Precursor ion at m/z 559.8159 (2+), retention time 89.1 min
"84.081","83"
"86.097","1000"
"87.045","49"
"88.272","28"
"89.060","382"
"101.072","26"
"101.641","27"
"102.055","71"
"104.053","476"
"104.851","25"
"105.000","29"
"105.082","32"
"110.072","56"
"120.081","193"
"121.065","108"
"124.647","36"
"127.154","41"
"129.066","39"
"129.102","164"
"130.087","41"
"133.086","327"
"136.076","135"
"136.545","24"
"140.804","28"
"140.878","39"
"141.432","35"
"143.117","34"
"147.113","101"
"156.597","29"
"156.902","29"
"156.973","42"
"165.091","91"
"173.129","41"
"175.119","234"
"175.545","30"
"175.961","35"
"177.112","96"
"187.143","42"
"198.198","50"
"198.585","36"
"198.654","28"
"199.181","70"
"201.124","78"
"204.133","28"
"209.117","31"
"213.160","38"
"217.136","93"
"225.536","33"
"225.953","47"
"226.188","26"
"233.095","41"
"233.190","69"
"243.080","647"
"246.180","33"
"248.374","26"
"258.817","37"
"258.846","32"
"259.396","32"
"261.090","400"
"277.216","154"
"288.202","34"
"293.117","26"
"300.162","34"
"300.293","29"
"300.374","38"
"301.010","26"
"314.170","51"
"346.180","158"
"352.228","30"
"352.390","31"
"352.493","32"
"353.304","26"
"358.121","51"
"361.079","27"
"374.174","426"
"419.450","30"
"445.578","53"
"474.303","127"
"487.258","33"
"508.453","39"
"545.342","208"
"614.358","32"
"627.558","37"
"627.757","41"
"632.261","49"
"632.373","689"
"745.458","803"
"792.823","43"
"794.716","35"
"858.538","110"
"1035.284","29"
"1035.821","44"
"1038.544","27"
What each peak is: y(1) +R 175.119, y(2) +I 288.202, y(4) +SV 474.303, y(5) +A 545.342, y(6) +S 632.373, y(7) +L 745.458, y(8) +I 858.538, b(2) +[Acetyl]-SM 261.090, b(3) +I 374.174, b(4) +L 487.258, y(6)-H2O 614.358, b(2)-H2O 243.080, a(1) 102.055, a(2) 233.095, a(3) 346.180, int. LS-CO 173.129, int. LS 201.124, int. VI 213.160, imm L/I 86.097, imm M 104.053
Proposed peptide: [Acetyl]-SMILSASVIR (confidence 99%)
Chemical formula: C48H87N13O15S
Error: +0.6 ppm
Matched intensity: 58%
Protein: Vesicle-trafficking protein SEC22a (SEC22A, Q96IW7)
Location: 2-11
Organism: Homo sapiens
Neutral mass: 1117.617 Da

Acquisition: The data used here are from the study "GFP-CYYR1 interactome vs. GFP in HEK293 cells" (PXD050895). Sample from Homo sapiens. Recorded for this sample: strain: HEK293; material: cell lysate; extract: GFP-Trap affinity pull-down. Digestion protease: trypsin. Instrument: Q Exactive HF-X; fragmentation: HCD.